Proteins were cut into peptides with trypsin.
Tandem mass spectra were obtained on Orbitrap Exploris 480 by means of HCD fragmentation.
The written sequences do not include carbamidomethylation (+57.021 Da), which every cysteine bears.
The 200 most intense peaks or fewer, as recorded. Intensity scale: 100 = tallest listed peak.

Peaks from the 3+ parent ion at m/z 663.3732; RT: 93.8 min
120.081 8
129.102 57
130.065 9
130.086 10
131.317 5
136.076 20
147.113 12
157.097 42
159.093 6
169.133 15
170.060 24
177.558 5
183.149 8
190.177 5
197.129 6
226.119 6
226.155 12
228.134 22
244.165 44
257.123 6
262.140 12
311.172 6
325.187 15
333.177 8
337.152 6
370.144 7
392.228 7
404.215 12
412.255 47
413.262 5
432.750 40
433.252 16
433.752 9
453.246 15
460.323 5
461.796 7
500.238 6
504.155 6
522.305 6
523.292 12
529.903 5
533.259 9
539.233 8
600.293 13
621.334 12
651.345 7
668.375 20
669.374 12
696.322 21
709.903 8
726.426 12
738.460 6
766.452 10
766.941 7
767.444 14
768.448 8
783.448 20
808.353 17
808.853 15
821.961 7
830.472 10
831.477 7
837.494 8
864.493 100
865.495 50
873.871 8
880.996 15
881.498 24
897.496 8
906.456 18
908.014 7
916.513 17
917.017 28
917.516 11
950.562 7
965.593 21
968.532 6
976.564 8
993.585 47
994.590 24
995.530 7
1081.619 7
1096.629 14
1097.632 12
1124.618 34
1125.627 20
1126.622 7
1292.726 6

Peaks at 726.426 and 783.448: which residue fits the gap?
The difference is 57.022, which corresponds to glycine (G), residue mass 57.021.

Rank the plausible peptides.
[Carbamyl]-LATQLRGPLMPVQQPAPK
ID confidence: highly likely, 90%
Close rivals: none found

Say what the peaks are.
129.102 (a1), 130.086 (y1-17), 147.113 (y1), 157.097 (b1), 169.133 (int PV-28), 197.129 (int PV), 226.119 (int QP), 226.155 (y2-18), 228.134 (b2), 244.165 (y2), 257.123 (int QQ), 311.172 (b3-18), 325.187 (int PVQ), 392.228 (b7^2+), 412.255 (y4), 413.262 (y4 isotope), 432.750 (y8^2+), 433.252 (y8^2+ isotope), 433.752 (y8^2+ 2nd isotope), 453.246 (int PVQQ), 523.292 (y5-17), 621.334 (int PVQQPA), 651.345 (y6-17), 668.375 (y6), 669.374 (y6 isotope), 709.903 (y13^2+), 726.426 (b6), 767.444 (y7), 768.448 (y7 isotope), 783.448 (b7), 821.961 (y15-17^2+), 830.472 (y15^2+), 864.493 (y8), 865.495 (y8 isotope), 880.996 (y16^2+), 881.498 (y16^2+ isotope), 916.513 (y17^2+), 917.017 (y17^2+ isotope), 917.516 (y17^2+ 2nd isotope), 965.593 (a9), 976.564 (b9-17), 993.585 (b9), 994.590 (b9 isotope), 995.530 (y9), 1096.629 (a10), 1097.632 (a10 isotope), 1124.618 (b10), 1125.627 (b10 isotope), 1126.622 (b10 2nd isotope)

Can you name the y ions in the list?
y1, y2, y4, y6, y7, y8, y9, y13, y15, y16 and y17.

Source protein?
60S ribosomal protein L13 (LOC113497028, A0A7E5VV98), residues 144 to 161.

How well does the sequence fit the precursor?
The error is -3.0 ppm relative to the theoretical m/z of 663.3752.

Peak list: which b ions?
b1, b2, b6, b7, b9 and b10.